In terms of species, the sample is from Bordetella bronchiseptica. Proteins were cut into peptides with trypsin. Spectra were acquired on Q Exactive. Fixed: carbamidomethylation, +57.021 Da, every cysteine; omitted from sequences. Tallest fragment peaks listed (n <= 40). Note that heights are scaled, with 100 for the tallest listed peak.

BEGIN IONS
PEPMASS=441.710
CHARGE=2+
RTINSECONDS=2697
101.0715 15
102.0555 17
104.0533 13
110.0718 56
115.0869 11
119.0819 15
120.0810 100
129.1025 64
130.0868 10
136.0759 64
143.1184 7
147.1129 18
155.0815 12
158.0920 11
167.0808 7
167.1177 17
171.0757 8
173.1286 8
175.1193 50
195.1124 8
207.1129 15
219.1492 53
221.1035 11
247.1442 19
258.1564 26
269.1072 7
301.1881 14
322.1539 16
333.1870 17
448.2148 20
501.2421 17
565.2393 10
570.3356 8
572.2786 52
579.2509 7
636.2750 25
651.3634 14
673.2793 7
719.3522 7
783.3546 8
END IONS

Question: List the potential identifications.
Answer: VFAAGDM[+15.9949]R - high

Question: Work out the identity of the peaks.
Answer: y_1 +R (175.1193), y_2 +M[+15.9949] (322.1539), y_5 +AGD (565.2393), y_6 +A (636.2750), b_2 +VF (247.1442), y_1-NH3 (158.0920), y_2-CH4SO (258.1564), y_5-CH4SO (501.2421), y_6-CH4SO (572.2786), a_2 (219.1492), imm. M (104.0533), imm. F (120.0810)